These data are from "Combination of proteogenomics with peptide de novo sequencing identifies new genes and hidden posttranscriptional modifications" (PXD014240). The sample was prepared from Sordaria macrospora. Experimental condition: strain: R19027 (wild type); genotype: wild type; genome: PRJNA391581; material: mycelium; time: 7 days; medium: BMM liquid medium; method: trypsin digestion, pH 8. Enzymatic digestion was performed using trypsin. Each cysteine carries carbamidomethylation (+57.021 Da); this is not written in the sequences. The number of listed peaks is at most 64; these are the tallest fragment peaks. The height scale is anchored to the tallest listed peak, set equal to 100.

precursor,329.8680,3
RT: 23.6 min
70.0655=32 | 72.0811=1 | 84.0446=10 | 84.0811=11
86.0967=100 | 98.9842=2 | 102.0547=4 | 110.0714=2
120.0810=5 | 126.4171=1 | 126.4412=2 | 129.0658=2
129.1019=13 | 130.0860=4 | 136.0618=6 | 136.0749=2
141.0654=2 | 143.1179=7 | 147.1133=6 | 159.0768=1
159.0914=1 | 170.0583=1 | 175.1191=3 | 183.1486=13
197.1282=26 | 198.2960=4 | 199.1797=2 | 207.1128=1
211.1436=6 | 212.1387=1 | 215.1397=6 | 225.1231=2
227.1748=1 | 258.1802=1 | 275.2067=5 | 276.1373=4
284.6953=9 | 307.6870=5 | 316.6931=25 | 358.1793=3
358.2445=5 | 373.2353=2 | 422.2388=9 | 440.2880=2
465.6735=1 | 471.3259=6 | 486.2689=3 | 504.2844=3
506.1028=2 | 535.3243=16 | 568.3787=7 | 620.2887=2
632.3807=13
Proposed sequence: ELLPLM[+15.9949]KK
Chance of being right: 0.99
Not ruled out: -
Modified residues: oxidation on M6
Monoisotopic mass: 986.5834 Da
Protein match: Glucose-methanol-choline oxidoreductase N-terminal domain-containing protein (SMACR_06860, A0A8S8Z9Q7)
Residues the ladder does not order: E1-L2
Explained peaks:
imm. P	70.0655
imm. E-H2O	84.0446
imm. K-NH3	84.0811
imm. L/I	86.0967
a1+	102.0547
y1-H2O+	129.1019
y1-NH3+	130.0860
y1+	147.1133
internal LP-CO	183.1486
internal LL-CO	199.1797
internal LP	211.1436
a2+	215.1397
b2-H2O+	225.1231
internal LL	227.1748
y2-NH3+	258.1802
y2+	275.2067
internal M[+15.9949]K	276.1373
y5-CH4SO++	284.6953
y5++	316.6931
internal PLM[+15.9949]	358.1793
y3-CH4SO+	358.2445
y6++	373.2353
y3+	422.2388
y4-CH4SO+	471.3259
y4+	535.3243
y5-CH4SO+	568.3787
y5+	632.3807